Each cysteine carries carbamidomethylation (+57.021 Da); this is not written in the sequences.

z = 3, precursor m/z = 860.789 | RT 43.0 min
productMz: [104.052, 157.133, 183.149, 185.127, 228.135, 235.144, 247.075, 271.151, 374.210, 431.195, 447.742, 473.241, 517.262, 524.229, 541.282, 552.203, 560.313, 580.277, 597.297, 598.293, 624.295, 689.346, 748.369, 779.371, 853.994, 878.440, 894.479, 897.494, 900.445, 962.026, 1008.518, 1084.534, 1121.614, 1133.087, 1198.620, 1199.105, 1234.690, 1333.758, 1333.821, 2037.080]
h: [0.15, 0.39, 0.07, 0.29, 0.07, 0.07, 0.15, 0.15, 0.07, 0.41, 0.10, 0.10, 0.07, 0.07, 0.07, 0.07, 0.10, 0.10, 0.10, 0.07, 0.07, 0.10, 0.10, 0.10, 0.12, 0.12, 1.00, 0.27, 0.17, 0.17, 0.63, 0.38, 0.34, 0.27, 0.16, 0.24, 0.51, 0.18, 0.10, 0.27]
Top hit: ALMDINESPIYVLLNPSINHAQK
Conf.: confident
Intensity explained: 77% | Bonds covered: 13 of 22 | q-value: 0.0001 | Source protein: COP9 signalosome complex subunit 6 (CEY00_Acc26248, A0A2R6PQY4) | Neutral mass: 2579.345 Da | Stretches of unproven order: A1-L2, P9-I10, P16-K23
Interpreted peaks:
m/z 104.05: imm(M)
m/z 157.13: a(2)
m/z 185.13: b(2)
m/z 228.14: internal IN
m/z 247.08: internal MD
m/z 374.21: internal PIY
m/z 431.20: b(4)
m/z 447.74: y(8)²⁺
m/z 473.24: internal LMDI
m/z 580.28: y(5)-NH3
m/z 853.99: y(15)²⁺
m/z 894.48: y(8)
m/z 897.49: y(16)²⁺
m/z 962.03: y(17)²⁺
m/z 1008.52: y(9)
m/z 1084.53: b(10)
m/z 1121.61: y(10)
m/z 1133.09: y(20)²⁺
m/z 1198.62: y(21)²⁺
m/z 1234.69: y(11)
m/z 1333.76: y(12)
m/z 2037.08: y(18)

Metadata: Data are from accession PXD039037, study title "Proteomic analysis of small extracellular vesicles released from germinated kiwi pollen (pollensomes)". The material is from Actinidia chinensis. EVs pelleted by ultracentrifugation (100000 g) from germination medium, lysed in RIPA, S-trap trypsin digestion, RP-HPLC (C18 microflow) on TripleTOF 6600+, data-dependent acquisition (Top 30). Experimental condition: material: extracellular vesicles from pollen; treatment: germinated pollen; medium: germination medium (10% sucrose, boric acid, calcium nitrate). Peptides were generated by digestion with trypsin. Spectra were acquired on TripleTOF 6600.